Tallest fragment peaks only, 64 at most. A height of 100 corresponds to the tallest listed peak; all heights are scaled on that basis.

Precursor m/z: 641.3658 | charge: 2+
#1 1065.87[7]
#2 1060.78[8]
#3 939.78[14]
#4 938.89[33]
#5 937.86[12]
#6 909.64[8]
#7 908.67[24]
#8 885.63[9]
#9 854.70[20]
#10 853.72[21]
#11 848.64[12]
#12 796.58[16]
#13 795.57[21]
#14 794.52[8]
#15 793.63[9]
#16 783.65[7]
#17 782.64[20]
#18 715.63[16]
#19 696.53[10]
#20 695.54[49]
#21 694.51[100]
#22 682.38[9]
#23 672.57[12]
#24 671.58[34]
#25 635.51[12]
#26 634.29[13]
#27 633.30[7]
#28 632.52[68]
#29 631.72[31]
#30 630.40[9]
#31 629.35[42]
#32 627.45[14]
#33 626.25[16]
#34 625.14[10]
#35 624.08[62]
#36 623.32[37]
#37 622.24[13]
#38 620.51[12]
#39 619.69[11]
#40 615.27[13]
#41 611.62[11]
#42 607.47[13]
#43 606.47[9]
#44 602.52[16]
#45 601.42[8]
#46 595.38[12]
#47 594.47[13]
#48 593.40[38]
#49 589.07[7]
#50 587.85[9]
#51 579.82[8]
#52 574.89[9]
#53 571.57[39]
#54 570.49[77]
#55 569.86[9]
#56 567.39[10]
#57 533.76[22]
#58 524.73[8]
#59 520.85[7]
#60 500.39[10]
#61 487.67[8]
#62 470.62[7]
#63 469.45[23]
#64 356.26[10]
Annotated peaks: 601.42 = y5, 885.63 = y8, 567.39 = b6, 356.26 = y3-NH3, 632.52 = parent-H2O 2+
Leading candidate: [-17.0265]-QTIAGLNPMIIK
Probability correct: 90%
Runners-up: n/a
Mods: cyclisation to pyroglutamate on the N-terminus | Chemical formula: C58H100N14O16S | Calculated monoisotopic mass: 1280.7162 Da | Matched intensity: 9% | Bond coverage: 3 of 11 | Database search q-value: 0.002 | Measured neutral mass: 1280.717 Da | Stretches of unproven order: Q1-A4, G5-L6, P8-K12

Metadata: The sample material stems from Selaginella moellendorffii. Conditions of this sample: run type: fraction series; material: green tissue; extract: native protein extract, size exclusion chromatography; fraction: SEC fraction 05. Enzyme used for proteolysis: trypsin. Instrument of acquisition: Orbitrap Fusion Lumos. Fragment tolerance: 0.5 m/z.